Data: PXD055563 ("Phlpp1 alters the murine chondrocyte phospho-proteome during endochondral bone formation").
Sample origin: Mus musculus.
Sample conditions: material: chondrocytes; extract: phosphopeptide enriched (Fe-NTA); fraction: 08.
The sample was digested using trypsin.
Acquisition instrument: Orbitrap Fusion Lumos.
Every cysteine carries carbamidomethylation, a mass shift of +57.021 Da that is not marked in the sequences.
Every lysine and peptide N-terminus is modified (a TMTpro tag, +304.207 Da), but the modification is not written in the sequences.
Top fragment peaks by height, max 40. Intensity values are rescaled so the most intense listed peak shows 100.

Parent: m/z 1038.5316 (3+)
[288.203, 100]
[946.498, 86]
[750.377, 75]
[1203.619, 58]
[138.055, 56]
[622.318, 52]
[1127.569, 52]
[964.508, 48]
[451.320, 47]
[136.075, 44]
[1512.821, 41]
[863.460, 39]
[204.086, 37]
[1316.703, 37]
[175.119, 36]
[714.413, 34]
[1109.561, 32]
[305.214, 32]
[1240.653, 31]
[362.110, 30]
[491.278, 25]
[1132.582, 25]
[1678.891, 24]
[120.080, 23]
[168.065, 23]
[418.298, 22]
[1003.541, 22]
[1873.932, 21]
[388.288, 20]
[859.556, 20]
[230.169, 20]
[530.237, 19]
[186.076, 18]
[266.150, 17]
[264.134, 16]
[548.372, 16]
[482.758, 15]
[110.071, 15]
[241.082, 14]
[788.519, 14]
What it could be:
#1 EGMQLTYLPPS(ph)PVLAESTTPITDIR (confident)
Mods: phosphorylation on S11; Formula: C129[13C]7H223N30[15N]2O46PS; Precursor mass error: +0.1 ppm; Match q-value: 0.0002; Organism: Mus musculus; Residues the ladder does not order: E1-G2, P9-S11, P12-V13, S17-T19, P20-D23
Explained peaks:
Y immonium 136.075
y_1+ 175.119
y_2+ 288.203
cleaved tag 305.214
int PPS(ph) 362.110
b_2+ 491.278
b_3+ 622.318
y_6+ 714.413
b_4+ 750.377
b_5+ 863.460
b_6-H2O+ 946.498
b_6+ 964.508
y_9+ 1003.541
b_7-H2O+ 1109.561
b_7+ 1127.569
y_10+ 1132.582
y_11+ 1203.619
b_8+ 1240.653
y_12+ 1316.703
y_14+ 1512.821
y_16-H3PO4+ 1678.891
y_17+ 1873.932